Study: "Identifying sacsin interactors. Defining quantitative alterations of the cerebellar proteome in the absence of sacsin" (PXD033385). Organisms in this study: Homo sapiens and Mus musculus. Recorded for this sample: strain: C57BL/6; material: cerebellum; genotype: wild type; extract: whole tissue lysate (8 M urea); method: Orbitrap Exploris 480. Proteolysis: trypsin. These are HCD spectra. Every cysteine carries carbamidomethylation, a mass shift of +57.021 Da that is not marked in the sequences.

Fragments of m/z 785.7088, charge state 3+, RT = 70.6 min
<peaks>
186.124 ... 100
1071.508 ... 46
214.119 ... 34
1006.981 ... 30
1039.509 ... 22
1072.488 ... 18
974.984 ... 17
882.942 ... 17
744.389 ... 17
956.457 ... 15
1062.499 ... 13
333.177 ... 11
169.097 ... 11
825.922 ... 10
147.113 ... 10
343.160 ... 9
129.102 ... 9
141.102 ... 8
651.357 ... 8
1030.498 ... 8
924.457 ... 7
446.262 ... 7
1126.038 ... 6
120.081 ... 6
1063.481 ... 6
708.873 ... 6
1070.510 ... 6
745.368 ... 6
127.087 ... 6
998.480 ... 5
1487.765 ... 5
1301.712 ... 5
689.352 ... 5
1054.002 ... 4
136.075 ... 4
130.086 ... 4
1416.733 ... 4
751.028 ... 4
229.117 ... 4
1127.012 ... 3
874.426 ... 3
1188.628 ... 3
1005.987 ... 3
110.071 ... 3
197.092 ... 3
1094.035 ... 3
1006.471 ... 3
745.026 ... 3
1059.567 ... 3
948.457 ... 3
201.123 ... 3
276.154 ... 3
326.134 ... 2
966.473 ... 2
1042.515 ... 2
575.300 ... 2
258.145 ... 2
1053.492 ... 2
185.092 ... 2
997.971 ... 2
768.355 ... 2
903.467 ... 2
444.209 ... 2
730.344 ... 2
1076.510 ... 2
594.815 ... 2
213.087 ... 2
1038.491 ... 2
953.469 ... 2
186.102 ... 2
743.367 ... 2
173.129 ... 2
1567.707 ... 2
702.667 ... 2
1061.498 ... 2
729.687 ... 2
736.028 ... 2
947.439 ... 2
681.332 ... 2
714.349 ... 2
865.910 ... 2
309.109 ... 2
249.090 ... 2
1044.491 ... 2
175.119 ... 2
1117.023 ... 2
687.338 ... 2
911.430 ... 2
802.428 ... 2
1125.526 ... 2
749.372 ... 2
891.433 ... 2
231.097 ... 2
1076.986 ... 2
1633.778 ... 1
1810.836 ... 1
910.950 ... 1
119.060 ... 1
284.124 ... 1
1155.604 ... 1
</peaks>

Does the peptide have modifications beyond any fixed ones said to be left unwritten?
Affirmative: oxidation on M5.

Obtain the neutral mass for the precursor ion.
2354.105 Da, i.e. (m/z − 1.00728) × 3.

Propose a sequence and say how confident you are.
1. NVETM(+15.99)NYADIERTINELGEK (secure, 99%)

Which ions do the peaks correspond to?
147.113 (y1+), 276.154 (y2+), 333.177 (y3+), 446.262 (y4+), 575.300 (y5+), 689.352 (y6+), 802.428 (y7+), 903.467 (y8+), 1059.567 (y9+), 1188.628 (y10+), 594.815 (y10++), 1301.712 (y11+), 651.357 (y11++), 1416.733 (y12+), 708.873 (y12++), 1487.765 (y13+), 744.389 (y13++), 825.922 (y14++), 882.942 (y15++), 956.457 (y16++), 1006.981 (y17++), 1071.508 (y18++), 214.119 (b2+), 343.160 (b3+), 444.209 (b4+), 129.102 (y1-H2O+), 130.086 (y1-NH3+), 258.145 (y2-H2O+), 874.426 (y15-NH3++), 924.457 (y16-CH4SO++), 974.984 (y17-CH4SO++), 997.971 (y17-H2O++), 998.480 (y17-NH3++), 1039.509 (y18-CH4SO++), 1062.499 (y18-H2O++), 197.092 (b2-NH3+), 326.134 (b3-NH3+), 768.355 (b13-H2O++), 186.124 (a2+), 201.123 (internal VE-CO), 213.087 (internal ET-H2O), 229.117 (internal VE), 231.097 (internal ET), 249.090 (internal TM(+15.99)), 136.075 (Y immonium)

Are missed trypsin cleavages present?
1 (after R12).

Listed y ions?
y1, y2, y3, y4, y5, y6, y7, y8, y9, y10, y11, y12, y13, y14, y15, y16, y17 and y18.

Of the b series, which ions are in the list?
b2, b3 and b4.

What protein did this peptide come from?
Dihydrolipoyllysine-residue succinyltransferase component of 2-oxoglutarate dehydrogenase complex, mitochondrial (Dlst, Q9D2G2, Mus musculus), residues 335 to 354.